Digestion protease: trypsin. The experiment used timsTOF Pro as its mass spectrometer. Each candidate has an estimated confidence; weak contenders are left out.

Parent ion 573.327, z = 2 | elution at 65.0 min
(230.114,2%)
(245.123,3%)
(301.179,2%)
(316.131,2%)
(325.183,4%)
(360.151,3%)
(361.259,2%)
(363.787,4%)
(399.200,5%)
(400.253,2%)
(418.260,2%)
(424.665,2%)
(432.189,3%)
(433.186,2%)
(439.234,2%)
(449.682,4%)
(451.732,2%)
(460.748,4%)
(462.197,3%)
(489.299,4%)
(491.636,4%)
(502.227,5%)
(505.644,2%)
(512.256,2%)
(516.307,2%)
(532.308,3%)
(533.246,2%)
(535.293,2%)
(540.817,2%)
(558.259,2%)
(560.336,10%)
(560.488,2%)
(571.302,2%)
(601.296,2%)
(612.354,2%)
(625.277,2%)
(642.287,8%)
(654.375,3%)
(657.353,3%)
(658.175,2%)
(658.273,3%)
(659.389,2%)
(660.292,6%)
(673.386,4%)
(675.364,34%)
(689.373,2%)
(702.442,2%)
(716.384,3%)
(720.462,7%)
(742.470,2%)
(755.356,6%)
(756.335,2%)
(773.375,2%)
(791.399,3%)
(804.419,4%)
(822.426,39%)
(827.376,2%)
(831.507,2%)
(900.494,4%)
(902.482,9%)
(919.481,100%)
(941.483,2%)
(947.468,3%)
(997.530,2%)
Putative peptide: LLPFDAAGTLK 0.99
PTMs: none
Matched intensity: 57%
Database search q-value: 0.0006
Measured neutral mass: 1144.639 Da
Order not shown by the fragments: G8-K11
Fragment matches:
  360.15 internal PFD
  400.25 y4-H2O
  418.26 y4
  451.73 y9-NH3++
  489.30 y5
  502.23 internal PFDAA
  560.34 y6
  657.35 b6
  675.36 y7
  804.42 y8-H2O
  822.43 y8
  919.48 y9